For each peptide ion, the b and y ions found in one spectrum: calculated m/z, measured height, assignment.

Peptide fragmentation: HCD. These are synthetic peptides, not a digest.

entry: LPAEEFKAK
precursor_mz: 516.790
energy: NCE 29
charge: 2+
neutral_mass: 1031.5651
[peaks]
147.113/6 y1
211.144/7 b2
218.150/1 y2
411.721/3 y7(2+)
460.248/100 y8(2+)
493.313/3 y4
540.266/2 b5
622.356/5 y5
751.398/10 y6
822.436/24 y7
919.488/12 y8

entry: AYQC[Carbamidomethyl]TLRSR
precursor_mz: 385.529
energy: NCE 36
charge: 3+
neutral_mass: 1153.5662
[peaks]
175.119/26 y1
209.630/2 y3(2+)
235.108/5 b2
262.151/32 y2
266.172/8 y4(2+)
316.696/15 y5(2+)
396.711/51 y6(2+)
418.252/3 y3
460.740/100 y7(2+)
542.272/33 y8(2+)
632.384/9 y5
792.414/7 y6

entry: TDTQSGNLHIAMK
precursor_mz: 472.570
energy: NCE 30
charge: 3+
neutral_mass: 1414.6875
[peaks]
147.113/79 y1
217.082/100 b2
278.153/32 y2
300.170/5 y5(2+)
318.130/6 b3
349.190/45 y3
413.734/4 y7(2+)
442.245/17 y8(2+)
462.274/31 y4
485.761/55 y9(2+)
549.790/3 y10(2+)
599.333/45 y5
600.314/24 y11(2+)
657.827/4 y12(2+)
712.417/16 y6
826.460/6 y7
883.482/25 y8
970.514/73 y9

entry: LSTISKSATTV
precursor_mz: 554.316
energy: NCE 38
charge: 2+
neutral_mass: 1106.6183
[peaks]
118.086/60 y1
201.123/90 b2
219.134/100 y2
302.171/37 b3
320.182/7 y3
391.219/1 y4
415.255/4 b4
445.253/4 b9(2+)
478.251/7 y5
502.287/4 b5
606.346/34 y6
630.382/3 b6
693.378/96 y7
717.414/6 b7
788.451/7 b8
806.462/19 y8
889.499/6 b9
907.509/12 y9
994.542/10 y10

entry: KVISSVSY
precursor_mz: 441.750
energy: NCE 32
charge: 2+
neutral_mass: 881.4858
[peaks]
182.081/100 y1
228.171/3 b2
269.113/58 y2
341.255/9 b3
428.287/5 b4
515.319/14 b5
614.387/15 b6
701.419/6 b7